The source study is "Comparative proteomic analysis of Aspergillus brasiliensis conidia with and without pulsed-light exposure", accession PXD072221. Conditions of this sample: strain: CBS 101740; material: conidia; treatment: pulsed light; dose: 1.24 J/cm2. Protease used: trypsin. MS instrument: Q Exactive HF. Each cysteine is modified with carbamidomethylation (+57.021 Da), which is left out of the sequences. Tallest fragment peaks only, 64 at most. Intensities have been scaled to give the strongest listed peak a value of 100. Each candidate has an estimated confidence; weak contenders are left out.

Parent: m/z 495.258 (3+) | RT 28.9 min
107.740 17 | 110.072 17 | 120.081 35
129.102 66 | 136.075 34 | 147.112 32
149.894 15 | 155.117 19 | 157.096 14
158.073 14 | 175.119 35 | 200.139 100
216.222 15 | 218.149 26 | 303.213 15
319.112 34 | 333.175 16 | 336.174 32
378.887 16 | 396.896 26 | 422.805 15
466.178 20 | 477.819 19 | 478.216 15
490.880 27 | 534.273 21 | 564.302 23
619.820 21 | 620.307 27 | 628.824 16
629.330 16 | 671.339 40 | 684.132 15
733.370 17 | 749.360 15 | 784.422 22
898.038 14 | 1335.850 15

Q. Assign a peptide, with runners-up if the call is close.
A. NIETELIHACKR (fairly high)

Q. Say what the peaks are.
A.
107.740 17 [?] | 110.072 17 [imm H] | 120.081 35 [?]
129.102 66 [?] | 136.075 34 [?] | 147.112 32 [?]
149.894 15 [?] | 155.117 19 [?] | 157.096 14 [?]
158.073 14 [?] | 175.119 35 [y_1+] | 200.139 100 [a_2+]
216.222 15 [?] | 218.149 26 [?] | 303.213 15 [y_2+]
319.112 34 [?] | 333.175 16 [?] | 336.174 32 [y_5++]
378.887 16 [?] | 396.896 26 [?] | 422.805 15 [?]
466.178 20 [?] | 477.819 19 [?] | 478.216 15 [?]
490.880 27 [?] | 534.273 21 [?] | 564.302 23 [y_9++]
619.820 21 [y_10-H2O++] | 620.307 27 [y_10-NH3++] | 628.824 16 [y_10++]
629.330 16 [y_10++ M+1] | 671.339 40 [y_5+] | 684.132 15 [?]
733.370 17 [?] | 749.360 15 [?] | 784.422 22 [y_6+]
898.038 14 [?] | 1335.850 15 [?]

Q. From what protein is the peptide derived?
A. NADP-dependent oxidoreductase domain-containing protein (ASPBRDRAFT_28791, A0A1L9UPB6), residues 181 to 192.

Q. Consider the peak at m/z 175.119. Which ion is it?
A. The peak at m/z 175.119 is assigned to y_1+, which represents the last residue (R), charge 1+.